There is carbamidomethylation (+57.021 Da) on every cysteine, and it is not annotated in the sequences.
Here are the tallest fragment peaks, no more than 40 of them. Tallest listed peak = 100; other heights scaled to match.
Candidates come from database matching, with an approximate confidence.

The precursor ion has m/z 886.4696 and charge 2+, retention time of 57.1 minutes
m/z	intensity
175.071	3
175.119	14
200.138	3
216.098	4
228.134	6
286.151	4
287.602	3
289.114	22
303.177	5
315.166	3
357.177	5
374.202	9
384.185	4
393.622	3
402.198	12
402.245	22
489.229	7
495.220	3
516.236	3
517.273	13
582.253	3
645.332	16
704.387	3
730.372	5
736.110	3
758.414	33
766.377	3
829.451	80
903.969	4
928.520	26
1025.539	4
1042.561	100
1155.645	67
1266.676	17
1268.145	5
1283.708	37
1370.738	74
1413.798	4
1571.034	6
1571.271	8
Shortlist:
1. SSNLSQLNVALQDVQR - 0.99
Mods: none | Chemical formula: C73H126N24O27 | Error: +1.3 ppm | Backbone bonds with an ion: 14 of 15 | Stretches of unproven order: none
Marked peaks:
- y1, 175.119
- y2, 303.177
- y3, 402.245
- y4, 517.273
- y5, 645.332
- y6, 758.414
- y7, 829.451
- y8, 928.520
- y9, 1042.561
- y10, 1155.645
- y11, 1283.708
- y12, 1370.738
- b2, 175.071
- b3, 289.114
- b4, 402.198
- b5, 489.229
- b7, 730.372
- y2-NH3, 286.151
- y9-NH3, 1025.539
- y11-NH3, 1266.676
- b4-H2O, 384.185
- a4, 374.202
- internal-NL-CO, 200.138
- internal-SQ, 216.098
- internal-NL, 228.134
- internal-SNL, 315.166
- internal-LQD, 357.177

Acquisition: The biological source of the sample is Schistosoma mansoni. Sample conditions: material: esophageal fragment of adult worm; time: adult, 45 days after mouse infection. Proteins were proteolysed with trypsin. The experiment used Q Exactive HF as its mass spectrometer.